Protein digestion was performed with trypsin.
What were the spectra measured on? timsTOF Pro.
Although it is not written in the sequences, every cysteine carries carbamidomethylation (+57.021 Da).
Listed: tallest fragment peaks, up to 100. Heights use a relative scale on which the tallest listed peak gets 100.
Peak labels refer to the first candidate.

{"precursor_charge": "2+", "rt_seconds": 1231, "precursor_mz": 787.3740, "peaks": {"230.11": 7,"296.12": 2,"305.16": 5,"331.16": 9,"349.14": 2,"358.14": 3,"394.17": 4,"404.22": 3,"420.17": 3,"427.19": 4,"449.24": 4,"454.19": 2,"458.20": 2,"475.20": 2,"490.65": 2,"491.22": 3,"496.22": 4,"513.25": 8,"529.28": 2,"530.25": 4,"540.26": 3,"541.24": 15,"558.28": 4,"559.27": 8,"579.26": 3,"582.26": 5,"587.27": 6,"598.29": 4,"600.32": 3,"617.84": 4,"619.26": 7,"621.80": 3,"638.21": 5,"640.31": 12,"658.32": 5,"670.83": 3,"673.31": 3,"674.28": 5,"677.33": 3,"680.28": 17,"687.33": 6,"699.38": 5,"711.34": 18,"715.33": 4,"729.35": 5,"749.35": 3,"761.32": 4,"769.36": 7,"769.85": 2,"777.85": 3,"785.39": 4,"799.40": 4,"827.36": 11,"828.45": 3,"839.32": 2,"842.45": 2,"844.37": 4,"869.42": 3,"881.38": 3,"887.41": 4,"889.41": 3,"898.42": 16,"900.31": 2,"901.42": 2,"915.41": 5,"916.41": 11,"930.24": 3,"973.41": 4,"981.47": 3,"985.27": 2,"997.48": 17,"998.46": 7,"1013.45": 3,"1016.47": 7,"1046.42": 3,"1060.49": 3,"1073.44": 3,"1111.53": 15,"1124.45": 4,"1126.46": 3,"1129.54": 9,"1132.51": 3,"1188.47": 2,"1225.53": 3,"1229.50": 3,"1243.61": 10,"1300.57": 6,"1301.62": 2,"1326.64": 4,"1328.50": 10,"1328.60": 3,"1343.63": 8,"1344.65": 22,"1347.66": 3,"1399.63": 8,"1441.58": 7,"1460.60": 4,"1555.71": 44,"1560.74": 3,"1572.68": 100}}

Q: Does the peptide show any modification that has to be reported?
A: None to report.

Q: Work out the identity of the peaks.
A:
m/z 230.11: y2
m/z 331.16: y3
m/z 558.28: y5
m/z 1347.66: y13
m/z 658.32: b6
m/z 729.35: b7
m/z 844.37: b8
m/z 915.41: b9
m/z 1016.47: b10
m/z 1129.54: b11
m/z 1243.61: b12
m/z 1344.65: b13
m/z 427.19: y4-H2O
m/z 898.42: y9-H2O
m/z 997.48: y10-H2O
m/z 394.17: b4-H2O
m/z 541.24: b5-H2O
m/z 640.31: b6-H2O
m/z 711.34: b7-H2O
m/z 827.36: b8-NH3
m/z 998.46: b10-H2O
m/z 1111.53: b11-H2O
m/z 1326.64: b13-H2O

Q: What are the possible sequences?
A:
  EPQGFVADATINTPN, 0.99

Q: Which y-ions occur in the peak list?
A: y2, y3, y5 and y13.

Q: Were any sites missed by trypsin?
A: No site was missed.

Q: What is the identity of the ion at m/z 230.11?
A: You are looking at y2 at m/z 230.11, which corresponds to the last 2 residues (PN), charge 1+.

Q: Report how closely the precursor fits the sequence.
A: Since the calculated m/z is 787.3783, the error works out to -5.4 ppm.